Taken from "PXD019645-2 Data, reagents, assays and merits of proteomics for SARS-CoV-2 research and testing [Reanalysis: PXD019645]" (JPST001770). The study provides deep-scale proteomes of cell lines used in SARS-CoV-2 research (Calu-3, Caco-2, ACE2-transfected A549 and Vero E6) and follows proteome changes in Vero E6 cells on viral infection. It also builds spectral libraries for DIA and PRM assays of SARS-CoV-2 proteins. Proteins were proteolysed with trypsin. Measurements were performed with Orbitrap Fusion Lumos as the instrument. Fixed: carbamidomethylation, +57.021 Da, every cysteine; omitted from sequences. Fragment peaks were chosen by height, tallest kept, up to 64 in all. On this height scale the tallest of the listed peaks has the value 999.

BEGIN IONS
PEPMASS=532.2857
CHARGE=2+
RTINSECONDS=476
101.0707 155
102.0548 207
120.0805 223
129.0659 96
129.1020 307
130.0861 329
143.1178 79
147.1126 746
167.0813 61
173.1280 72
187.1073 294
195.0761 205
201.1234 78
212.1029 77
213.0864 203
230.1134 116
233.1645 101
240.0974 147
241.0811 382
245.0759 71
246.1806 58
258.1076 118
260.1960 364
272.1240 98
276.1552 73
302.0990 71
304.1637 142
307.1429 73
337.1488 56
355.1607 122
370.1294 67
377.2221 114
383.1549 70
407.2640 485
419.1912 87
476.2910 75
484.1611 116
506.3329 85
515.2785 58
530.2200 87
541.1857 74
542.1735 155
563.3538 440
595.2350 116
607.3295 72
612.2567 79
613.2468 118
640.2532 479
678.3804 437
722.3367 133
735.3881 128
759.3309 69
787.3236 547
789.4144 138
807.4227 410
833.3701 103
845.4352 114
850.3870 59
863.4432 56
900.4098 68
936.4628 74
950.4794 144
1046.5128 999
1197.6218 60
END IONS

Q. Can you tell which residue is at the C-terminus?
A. That is lysine (K).

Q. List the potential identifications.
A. LSQQMVMVK
Assignment confidence: very high, 99%

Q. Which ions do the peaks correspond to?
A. 147.11 (y1); 246.18 (y2); 377.22 (y3); 476.29 (y4); 607.33 (y5); 735.39 (y6); 863.44 (y7); 950.48 (y8); 201.12 (b2); 129.10 (y1-H2O); 130.09 (y1-NH3); 173.13 (a2); 101.07 (imm Q)